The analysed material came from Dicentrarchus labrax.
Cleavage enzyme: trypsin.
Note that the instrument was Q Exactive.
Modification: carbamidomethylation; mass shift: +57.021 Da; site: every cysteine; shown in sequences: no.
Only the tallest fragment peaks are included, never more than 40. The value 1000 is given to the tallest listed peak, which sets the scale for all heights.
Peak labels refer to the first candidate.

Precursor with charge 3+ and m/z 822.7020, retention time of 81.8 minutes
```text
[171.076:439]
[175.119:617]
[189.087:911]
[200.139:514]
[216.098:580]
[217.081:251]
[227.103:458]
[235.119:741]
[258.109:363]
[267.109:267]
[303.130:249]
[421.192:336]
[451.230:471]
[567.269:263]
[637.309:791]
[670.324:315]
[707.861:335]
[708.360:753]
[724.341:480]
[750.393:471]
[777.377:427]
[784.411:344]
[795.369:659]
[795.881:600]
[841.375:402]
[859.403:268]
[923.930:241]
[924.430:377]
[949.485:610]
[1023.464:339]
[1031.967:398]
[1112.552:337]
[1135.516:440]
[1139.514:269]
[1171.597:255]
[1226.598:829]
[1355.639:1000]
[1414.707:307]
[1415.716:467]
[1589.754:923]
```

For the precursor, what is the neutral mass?
Result 2465.084 Da; calc: (m/z − 1.00728) × 3.

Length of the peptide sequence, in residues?
Number of residues: 21.

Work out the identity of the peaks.
b2-H2O 171.08, y1 175.12, b2 189.09, internal-SQ 216.10, internal-SE 217.08, internal-PH 235.12, b3-H2O 258.11, internal-HE 267.11, internal-SSQ 303.13, y3 451.23, y4 637.31, y5 750.39, y14²⁺ 859.40, y15²⁺ 923.93, y15²⁺ M+1 924.43, y7 949.49, y17²⁺ 1031.97, y8 1112.55, y19²⁺ 1139.51, y9 1226.60, y10 1355.64, y12 1589.75

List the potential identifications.
1. TSSQSEEGAPHENYQALWFER [0.99]